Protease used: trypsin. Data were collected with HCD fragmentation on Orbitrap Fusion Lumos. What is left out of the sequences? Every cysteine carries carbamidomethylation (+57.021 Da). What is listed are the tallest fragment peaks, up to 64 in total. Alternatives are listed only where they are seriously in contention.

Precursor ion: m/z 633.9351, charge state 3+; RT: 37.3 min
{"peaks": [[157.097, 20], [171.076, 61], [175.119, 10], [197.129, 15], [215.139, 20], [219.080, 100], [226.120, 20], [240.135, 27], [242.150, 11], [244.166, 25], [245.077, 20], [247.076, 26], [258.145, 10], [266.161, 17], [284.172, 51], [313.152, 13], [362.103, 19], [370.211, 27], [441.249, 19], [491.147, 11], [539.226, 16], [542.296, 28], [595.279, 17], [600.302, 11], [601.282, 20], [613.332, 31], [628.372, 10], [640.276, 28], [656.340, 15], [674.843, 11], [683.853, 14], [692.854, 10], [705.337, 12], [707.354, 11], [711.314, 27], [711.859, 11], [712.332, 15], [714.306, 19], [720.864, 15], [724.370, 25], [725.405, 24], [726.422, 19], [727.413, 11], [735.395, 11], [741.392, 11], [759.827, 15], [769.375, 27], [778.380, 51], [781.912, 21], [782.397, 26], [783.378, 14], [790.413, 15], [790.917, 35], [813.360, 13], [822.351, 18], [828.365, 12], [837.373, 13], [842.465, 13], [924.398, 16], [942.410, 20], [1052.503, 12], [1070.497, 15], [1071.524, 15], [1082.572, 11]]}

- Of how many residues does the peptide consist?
  The peptide has 15 residues.

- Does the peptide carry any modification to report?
  Yes, list phosphorylation on S10.

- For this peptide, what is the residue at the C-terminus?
  Lysine, i.e. K.

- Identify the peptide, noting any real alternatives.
  DMDELKKEVS(+79.97)MDDHK - near certain, 99%

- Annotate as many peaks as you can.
  m/z 219.080: a2
m/z 284.172: y2
m/z 778.380: y13-H3PO4^2
m/z 640.276: y10-NH3^2
m/z 247.076: b2
m/z 942.410: y8-H3PO4
m/z 601.282: prec-H3PO4^3
m/z 362.103: b3
m/z 266.161: y2-H2O
m/z 1070.497: y9-H3PO4
m/z 759.827: b13-H3PO4^2
m/z 656.340: y11-H3PO4^2
m/z 720.864: y12-H3PO4^2
m/z 813.360: y7-H3PO4
m/z 705.337: y11^2
m/z 828.365: b14-H3PO4^2
m/z 491.147: b4